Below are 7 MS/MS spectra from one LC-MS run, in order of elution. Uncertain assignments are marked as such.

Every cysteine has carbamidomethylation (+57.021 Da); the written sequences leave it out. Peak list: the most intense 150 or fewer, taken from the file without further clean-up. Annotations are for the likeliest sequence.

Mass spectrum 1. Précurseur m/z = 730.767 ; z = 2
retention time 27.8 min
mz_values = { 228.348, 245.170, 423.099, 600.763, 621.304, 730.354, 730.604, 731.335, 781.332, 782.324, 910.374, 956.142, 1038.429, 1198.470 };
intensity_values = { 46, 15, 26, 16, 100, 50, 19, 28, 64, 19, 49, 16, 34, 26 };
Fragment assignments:
621.304	y_5+
781.332	y_6+ +C
910.374	y_7+ +E
1038.429	y_8+ +Q
1198.470	y_9+ +C
423.099	b_3+ +M[Oxidation]DC
Best candidate: M[Oxidation]DCQECPEGYR - 0.99
Modified residues: oxidation on M1
Elemental formula: C56H85N17O23S3
Theoretical neutral mass: 1459.5166 Da
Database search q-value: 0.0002

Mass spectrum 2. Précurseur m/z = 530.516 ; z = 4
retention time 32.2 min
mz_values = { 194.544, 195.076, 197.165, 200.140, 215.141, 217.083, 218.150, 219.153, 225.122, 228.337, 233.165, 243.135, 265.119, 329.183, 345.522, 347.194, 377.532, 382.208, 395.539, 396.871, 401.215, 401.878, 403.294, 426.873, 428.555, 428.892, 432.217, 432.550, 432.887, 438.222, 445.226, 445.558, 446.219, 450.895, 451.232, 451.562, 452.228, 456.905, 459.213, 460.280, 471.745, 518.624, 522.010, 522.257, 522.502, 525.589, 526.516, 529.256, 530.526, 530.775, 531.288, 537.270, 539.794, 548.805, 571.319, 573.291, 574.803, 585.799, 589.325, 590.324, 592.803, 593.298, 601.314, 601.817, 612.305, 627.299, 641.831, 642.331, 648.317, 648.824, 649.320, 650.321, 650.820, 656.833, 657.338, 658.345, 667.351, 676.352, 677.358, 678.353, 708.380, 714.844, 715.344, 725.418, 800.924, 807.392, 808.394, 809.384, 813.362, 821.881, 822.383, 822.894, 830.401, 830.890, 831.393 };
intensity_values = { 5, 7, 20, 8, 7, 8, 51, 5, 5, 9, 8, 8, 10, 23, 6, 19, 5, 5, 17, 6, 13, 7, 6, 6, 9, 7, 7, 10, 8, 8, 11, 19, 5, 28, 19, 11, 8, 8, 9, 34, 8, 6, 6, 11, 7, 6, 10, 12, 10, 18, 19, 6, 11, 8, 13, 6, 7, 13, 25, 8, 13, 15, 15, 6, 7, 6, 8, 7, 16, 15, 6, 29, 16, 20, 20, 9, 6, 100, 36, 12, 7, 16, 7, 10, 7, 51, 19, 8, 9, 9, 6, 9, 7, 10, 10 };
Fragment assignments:
218.150	y_2+ +AK
347.194	y_3+ +E
460.280	y_4+ +I
589.325	y_5+ +E
676.352	y_6+ +S
807.392	y_7+ +M
725.418	b_6+
592.803	b_10++
395.539	b_10+++
656.833	b_11++ +Q
438.222	b_11+++
830.401	b_14++ +MSE
200.140	y_2-H2O+
329.183	y_3-H2O+
571.319	b_5-NH3+
708.380	b_6-NH3+
648.317	b_11-NH3++
821.881	b_14-NH3++
215.141	EI-CO internal
217.083	SE internal
225.122	EI-H2O internal
243.135	EI internal
219.153	y_2+ M+1
590.324	y_5+ M+1
648.824	b_11-NH3++ M+1
649.320	b_11-NH3++ M+2
657.338	b_11++ M+1
677.358	y_6+ M+1
808.394	y_7+ M+1
822.383	b_14-NH3++ M+1
Best candidate: KIFQAHKNCGQMSEIEAK - 0.90
Modified residues: only the fixed ones
Elemental formula: C90H147N27O28S2
Theoretical neutral mass: 2118.0350 Da
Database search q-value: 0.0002

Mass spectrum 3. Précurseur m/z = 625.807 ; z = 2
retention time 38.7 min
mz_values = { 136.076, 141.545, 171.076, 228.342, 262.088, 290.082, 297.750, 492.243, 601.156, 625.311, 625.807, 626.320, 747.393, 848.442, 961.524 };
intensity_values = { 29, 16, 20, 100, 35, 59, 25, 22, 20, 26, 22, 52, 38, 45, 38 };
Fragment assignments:
747.393	y_7+
848.442	y_8+ +T
961.524	y_9+ +L
290.082	b_2+ +CE
262.088	a_2+
625.807	p++
Best candidate: CELTSLQTNGK - 0.90
Modified residues: only the fixed ones
Elemental formula: C50H87N15O20S
Theoretical neutral mass: 1249.5973 Da
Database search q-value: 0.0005

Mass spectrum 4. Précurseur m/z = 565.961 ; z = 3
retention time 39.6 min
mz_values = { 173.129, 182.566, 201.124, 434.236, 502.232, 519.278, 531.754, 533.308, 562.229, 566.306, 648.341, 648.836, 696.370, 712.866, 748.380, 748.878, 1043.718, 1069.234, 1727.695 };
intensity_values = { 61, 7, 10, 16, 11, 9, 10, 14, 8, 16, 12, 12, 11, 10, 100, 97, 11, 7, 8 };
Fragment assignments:
434.236	y_4+
533.308	y_5+ +V
696.370	y_6+ +Y
648.341	y_12++
712.866	y_13++ +E
748.380	y_14++ +A
201.124	b_2+ +TV
173.129	a_2+
748.878	y_14++ M+1
Best candidate: TVAEGRGDTLYVGTTR - 0.90
Modified residues: none
Elemental formula: C71H118N22O26
Theoretical neutral mass: 1694.8588 Da
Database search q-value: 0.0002

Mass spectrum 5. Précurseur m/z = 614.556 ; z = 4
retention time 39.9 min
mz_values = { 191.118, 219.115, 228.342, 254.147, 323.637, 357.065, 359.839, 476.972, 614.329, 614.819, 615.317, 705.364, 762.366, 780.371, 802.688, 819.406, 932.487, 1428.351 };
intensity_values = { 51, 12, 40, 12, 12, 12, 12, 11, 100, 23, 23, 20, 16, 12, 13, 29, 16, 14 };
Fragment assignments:
705.364	y_6+
819.406	y_7+ +N
932.487	y_8+ +L
219.115	b_2+ +AF
762.366	b_16++
191.118	a_2+
Best candidate: AFEGQAHSGKGPAGVELNSM[Oxidation]QPVK - 0.60

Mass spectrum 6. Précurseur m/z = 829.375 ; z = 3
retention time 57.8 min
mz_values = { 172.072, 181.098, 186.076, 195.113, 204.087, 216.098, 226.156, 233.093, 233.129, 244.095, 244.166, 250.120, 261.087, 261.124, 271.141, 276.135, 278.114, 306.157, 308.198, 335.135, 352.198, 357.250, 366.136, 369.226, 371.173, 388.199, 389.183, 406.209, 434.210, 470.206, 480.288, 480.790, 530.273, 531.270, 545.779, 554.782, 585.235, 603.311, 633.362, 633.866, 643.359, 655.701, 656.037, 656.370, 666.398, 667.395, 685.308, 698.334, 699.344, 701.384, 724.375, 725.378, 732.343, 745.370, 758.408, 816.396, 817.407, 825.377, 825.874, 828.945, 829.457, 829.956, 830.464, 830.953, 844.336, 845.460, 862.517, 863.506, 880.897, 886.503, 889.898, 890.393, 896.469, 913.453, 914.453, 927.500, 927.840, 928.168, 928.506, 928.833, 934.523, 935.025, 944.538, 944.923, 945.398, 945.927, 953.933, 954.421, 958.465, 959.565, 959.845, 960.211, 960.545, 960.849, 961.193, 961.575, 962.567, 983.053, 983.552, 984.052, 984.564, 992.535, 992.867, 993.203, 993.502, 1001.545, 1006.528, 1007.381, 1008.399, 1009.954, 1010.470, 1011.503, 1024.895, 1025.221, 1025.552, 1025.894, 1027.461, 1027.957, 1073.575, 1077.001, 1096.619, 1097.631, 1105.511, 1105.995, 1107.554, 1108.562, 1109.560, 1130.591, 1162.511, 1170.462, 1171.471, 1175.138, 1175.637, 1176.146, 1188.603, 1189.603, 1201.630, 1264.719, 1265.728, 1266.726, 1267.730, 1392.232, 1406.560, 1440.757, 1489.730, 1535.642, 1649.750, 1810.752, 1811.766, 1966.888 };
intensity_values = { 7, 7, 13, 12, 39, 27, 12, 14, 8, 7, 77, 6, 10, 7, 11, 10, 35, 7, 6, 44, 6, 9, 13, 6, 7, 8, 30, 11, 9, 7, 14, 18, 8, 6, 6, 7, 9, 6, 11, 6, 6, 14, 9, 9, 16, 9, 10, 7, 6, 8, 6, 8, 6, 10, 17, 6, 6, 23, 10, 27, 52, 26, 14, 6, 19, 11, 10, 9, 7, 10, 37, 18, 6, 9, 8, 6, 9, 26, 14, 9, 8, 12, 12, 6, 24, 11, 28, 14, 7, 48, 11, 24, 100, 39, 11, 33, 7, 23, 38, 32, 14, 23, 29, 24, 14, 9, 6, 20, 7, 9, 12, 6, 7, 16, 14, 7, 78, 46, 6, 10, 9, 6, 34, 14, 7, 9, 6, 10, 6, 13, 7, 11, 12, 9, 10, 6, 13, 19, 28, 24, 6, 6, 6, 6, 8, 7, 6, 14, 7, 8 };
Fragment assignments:
470.206	y_3+ +CYK
585.235	y_4+ +D
844.336	y_6+ +CV
1170.462	y_8+ +YY
845.460	b_8+
944.538	b_9+ +V
1073.575	b_10+ +E
1188.603	b_11+ +D
352.198	b_4-H2O+
927.500	b_9-NH3+
1171.471	y_8+ M+1
1189.603	b_11+ M+1
Best candidate: LAGQRFTAVEDQYYCVDCYK - 0.90
Modified residues: only the fixed ones
Elemental formula: C109H160N28O35S2
Theoretical neutral mass: 2485.1042 Da
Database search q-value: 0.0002
Likely interfering peptide: YNGVFQECCQAEDKGACLLPK (3+, m/z 829.71): y_2+ 244.166, b_2+ 278.114, b_3+ 335.135, y_3+ 357.250, y_9+ 1001.545, y_10+ 1130.591, y_11+ 1201.630, y_14+ 1649.750

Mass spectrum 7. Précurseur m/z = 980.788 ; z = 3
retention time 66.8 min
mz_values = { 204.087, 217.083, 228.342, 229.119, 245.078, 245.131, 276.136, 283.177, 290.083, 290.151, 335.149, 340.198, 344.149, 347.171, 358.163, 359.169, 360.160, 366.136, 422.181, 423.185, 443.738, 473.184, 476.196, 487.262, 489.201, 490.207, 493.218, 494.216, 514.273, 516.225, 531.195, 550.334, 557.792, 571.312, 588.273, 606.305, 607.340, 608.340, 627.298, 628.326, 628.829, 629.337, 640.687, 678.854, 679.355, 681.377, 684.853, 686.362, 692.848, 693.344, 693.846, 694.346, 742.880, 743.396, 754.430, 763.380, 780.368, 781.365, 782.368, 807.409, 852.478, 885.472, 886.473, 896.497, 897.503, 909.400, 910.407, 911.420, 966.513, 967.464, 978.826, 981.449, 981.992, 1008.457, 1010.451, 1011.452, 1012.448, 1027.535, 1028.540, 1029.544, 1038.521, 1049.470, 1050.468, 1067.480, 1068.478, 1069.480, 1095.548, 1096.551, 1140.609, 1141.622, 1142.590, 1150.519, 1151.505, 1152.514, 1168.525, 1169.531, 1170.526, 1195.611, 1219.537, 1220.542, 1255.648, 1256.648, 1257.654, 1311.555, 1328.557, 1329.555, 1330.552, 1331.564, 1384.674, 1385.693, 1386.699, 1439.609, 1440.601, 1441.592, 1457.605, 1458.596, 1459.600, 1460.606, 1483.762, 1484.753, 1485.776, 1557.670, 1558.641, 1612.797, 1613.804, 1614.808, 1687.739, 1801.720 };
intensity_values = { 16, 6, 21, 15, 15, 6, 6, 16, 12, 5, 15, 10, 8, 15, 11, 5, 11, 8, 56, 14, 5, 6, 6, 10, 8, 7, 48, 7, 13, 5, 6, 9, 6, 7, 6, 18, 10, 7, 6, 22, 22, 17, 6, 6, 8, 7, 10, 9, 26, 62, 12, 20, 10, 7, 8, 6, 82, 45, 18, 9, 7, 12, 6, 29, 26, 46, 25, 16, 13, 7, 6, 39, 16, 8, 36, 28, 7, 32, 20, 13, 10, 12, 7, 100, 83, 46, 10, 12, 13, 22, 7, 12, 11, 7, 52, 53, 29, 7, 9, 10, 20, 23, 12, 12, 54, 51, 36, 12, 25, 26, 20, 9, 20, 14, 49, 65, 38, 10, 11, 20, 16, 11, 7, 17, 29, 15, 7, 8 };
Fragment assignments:
335.149	y_2+ +CR
422.181	y_3+ +S
493.218	y_4+ +A
606.305	y_5+ +L
693.344	y_6+ +S
780.368	y_7+ +S
909.400	y_8+ +E
1010.451	y_9+ +T
1067.480	y_10+ +G
1168.525	y_11+ +T
1328.557	y_12+ +C
1457.605	y_13+ +E
1220.542	y_22++
290.151	b_3+ +AAF
347.171	b_4+ +G
686.362	b_8+
896.497	b_10+ +PI
1027.535	b_11+ +M
514.273	b_11++
1140.609	b_12+ +L
1255.648	b_13+ +D
628.326	b_13++
1384.674	b_14+ +E
692.848	b_14++
1483.762	b_15+ +V
1612.797	b_16+ +E
476.196	y_4-NH3+
1049.470	y_10-H2O+
1150.519	y_11-H2O+
1151.505	y_11-NH3+
1439.609	y_13-H2O+
217.083	ES internal
229.119	LD internal
245.078	DE internal
245.131	IM internal
276.136	AFG internal
283.177	PGK internal
290.083	EC internal
340.198	GPGK internal
358.163	LDE internal
359.169	FGPG internal
360.160	MLD internal
473.184	DEVE internal
489.201	MLDE internal
550.334	PGKGPI internal
423.185	y_3+ M+1
628.829	b_13++ M+1
629.337	b_13++ M+2
694.346	y_6+ M+1
781.365	y_7+ M+1
782.368	y_7+ M+2
897.503	b_10+ M+1
910.407	y_8+ M+1
1011.452	y_9+ M+1
1012.448	y_9+ M+2
1028.540	b_11+ M+1
1029.544	b_11+ M+2
1050.468	y_10-H2O+ M+1
1068.478	y_10+ M+1
1069.480	y_10+ M+2
1152.514	y_11-NH3+ M+1
1169.531	y_11+ M+1
1170.526	y_11+ M+2
1256.648	b_13+ M+1
1257.654	b_13+ M+2
1329.555	y_12+ M+1
1330.552	y_12+ M+2
1331.564	y_12+ M+3
1458.596	y_13+ M+1
1459.600	y_13+ M+2
1460.606	y_13+ M+3
1484.753	b_15+ M+1
1613.804	b_16+ M+1
1614.808	b_16+ M+2
Best candidate: AAFGPGKGPIMLDEVECTGTESSLASCR - 0.99
Modified residues: only the fixed ones
Elemental formula: C122H198N34O44S3
Theoretical neutral mass: 2939.3463 Da
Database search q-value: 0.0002

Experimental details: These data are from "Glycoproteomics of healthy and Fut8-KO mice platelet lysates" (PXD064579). Taxon: Mus musculus. Platelet lysate proteins reduced, alkylated, trypsin digested, desalted on R3-C18 SPE, glycopeptides enriched by ZIC-HILIC-C8 SPE; nanoLC C18 75 min gradient, Orbitrap Exploris 480 positive mode DDA top10 HCD. Sample conditions: material: platelet lysate; extract: HILIC glycopeptide enrichment of tryptic peptides. The enzyme used for digestion was trypsin. Acquisition details: instrument Orbitrap Exploris 480, fragmentation HCD.